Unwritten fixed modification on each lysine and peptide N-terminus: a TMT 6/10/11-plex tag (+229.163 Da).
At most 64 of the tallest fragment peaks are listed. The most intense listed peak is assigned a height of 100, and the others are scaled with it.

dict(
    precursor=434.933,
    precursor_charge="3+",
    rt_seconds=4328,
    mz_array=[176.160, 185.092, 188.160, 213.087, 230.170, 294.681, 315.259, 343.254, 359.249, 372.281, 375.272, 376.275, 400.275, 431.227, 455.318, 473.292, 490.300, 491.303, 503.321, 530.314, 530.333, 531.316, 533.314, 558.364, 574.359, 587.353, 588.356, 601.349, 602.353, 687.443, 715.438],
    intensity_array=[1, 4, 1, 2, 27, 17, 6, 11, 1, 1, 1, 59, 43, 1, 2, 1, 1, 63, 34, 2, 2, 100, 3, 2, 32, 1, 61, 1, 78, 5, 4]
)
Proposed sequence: LGMAIPDK
Estimated confidence: 99%
Runners-up: none found
Matched intensity: 97%
Bond coverage: 7 of 7
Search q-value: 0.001
Residues whose order the peaks leave open: none
Fragment ions: 531.316 [b3+], 602.353 [b4+], 491.303 [y2+], 588.356 [y3+], 376.275 [y1+], 400.275 [b2+], 503.321 [a3+], 574.359 [a4+], 230.170 [cleaved tag], 294.681 [y3++], 343.254 [b1+], 315.259 [a1+], 687.443 [a5+], 185.092 [internal-PD-CO], 715.438 [b5+], 213.087 [internal-PD], 372.281 [a2+], 473.292 [y2-H2O+], 359.249 [y1-NH3+]

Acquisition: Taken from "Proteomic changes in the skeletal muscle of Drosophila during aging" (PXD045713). The sample was sourced from Drosophila melanogaster. Recorded for this sample: run type: fraction series; strain: w1118; material: thorax (skeletal muscle), male; mixed conditions: age 1 week and 8 weeks; fraction: 6. The proteins had been digested by trypsin. Tandem mass spectra were obtained on Orbitrap Fusion by means of HCD fragmentation.